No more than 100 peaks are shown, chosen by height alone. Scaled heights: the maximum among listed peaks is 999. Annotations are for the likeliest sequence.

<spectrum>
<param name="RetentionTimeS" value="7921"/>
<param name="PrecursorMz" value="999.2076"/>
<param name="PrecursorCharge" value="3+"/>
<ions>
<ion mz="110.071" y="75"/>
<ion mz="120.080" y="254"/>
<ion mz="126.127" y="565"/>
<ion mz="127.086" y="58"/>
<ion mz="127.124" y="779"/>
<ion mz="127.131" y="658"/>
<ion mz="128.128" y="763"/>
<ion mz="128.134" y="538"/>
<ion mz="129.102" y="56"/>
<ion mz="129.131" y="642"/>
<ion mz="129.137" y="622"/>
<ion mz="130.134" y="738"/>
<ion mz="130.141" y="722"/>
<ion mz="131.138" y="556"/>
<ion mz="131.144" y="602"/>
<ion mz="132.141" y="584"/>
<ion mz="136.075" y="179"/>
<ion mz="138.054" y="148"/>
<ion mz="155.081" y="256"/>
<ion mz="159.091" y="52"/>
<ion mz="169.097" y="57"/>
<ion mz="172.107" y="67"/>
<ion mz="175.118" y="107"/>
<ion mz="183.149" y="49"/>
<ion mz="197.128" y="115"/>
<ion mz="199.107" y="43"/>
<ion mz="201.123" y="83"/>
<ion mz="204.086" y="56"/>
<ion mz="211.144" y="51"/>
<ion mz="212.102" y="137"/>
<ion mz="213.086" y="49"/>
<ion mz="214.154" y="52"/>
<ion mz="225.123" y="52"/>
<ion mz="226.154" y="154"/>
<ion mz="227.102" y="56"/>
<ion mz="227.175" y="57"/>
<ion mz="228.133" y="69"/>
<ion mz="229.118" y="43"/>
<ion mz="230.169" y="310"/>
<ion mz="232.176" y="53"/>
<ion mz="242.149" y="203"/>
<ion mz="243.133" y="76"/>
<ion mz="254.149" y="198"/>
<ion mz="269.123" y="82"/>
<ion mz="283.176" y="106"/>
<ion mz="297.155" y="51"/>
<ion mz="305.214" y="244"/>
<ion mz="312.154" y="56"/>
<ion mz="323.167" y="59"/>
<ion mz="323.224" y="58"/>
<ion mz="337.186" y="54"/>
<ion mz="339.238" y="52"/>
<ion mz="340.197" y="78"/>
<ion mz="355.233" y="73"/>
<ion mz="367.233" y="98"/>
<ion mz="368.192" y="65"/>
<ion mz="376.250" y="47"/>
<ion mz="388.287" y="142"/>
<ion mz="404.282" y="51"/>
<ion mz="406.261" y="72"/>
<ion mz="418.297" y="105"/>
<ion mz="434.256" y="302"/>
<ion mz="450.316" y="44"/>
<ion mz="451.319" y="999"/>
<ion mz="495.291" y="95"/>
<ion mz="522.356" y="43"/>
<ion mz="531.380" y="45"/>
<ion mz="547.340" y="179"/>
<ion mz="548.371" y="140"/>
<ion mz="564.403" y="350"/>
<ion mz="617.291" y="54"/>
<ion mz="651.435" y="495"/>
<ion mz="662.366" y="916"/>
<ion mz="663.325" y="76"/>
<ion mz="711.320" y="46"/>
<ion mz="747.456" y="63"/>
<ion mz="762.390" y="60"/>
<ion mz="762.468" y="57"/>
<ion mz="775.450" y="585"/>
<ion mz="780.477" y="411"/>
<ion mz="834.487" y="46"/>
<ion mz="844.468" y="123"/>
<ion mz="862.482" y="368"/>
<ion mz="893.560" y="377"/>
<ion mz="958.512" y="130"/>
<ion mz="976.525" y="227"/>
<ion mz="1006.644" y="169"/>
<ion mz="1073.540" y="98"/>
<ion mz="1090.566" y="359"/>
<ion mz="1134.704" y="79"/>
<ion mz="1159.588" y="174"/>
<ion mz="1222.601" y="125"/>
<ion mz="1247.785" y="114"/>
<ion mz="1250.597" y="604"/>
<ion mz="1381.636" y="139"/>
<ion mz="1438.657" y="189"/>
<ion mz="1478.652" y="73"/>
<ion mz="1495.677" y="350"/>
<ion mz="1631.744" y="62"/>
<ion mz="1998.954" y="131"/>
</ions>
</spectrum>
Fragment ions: y1 +K[+304.2071] (451.319); y2 +L (564.403); y3 +S (651.435); y4 +E (780.477); y5 +L (893.560); y6 +L (1006.644); y7 +Q (1134.704); y8 +L (1247.785); b1 +[+304.2071]-E (434.256); b2 +L (547.340); b3 +D (662.366); b4 +L (775.450); b5 +S (862.482); b6 +N (976.525); b7 +N (1090.566); b8 +C[+57.0215] (1250.597); b9 +M (1381.636); b10 +G (1438.657); b11 +G (1495.677); y4-H2O (762.468); b5-H2O (844.468); b6-H2O (958.512); b7-NH3 (1073.540); b11-NH3 (1478.652); b13-H2O (1631.744); a1 (406.261); a4 (747.456); a5 (834.487); a8 (1222.601); GP-CO internal (127.086); GP internal (155.081); LS internal (201.123); GGP internal (212.102); LQ-CO internal (214.154); LE-H2O internal (225.123); LL internal (227.175); LD internal (229.118); LQ internal (242.149); LE internal (243.133); PGV internal (254.149); GGPG internal (269.123); LQL internal (355.233); PGVL internal (367.233); PGVLQ internal (495.291); intact tag (305.214); reporter (126.127); reporter (127.124); reporter (127.131); reporter (128.128); reporter (128.134); reporter (129.131); reporter (129.137); reporter (130.134); reporter (130.141); reporter (131.138); reporter (131.144); reporter (132.141)
Assignment: [+304.2071]-ELDLSNNC[+57.0215]MGGPGVLQLLESLK[+304.2071]
Confidence: 0.99
Molecular formula: C117[13C]14H221N29[15N]4O41S2 | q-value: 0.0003 | From protein: Ribonuclease inhibitor (Rnh1, Q91VI7) | Location: 397-418 | Taxon: Mus musculus

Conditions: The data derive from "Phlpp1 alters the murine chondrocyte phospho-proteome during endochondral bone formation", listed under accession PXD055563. Sample organism: Mus musculus. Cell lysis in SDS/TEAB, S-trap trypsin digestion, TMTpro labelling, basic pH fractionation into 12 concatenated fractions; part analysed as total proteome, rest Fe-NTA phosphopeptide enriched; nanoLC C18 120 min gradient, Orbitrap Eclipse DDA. Experimental condition: material: chondrocytes; extract: total protein (unenriched); fraction: 01. Peptides were produced with trypsin as the protease.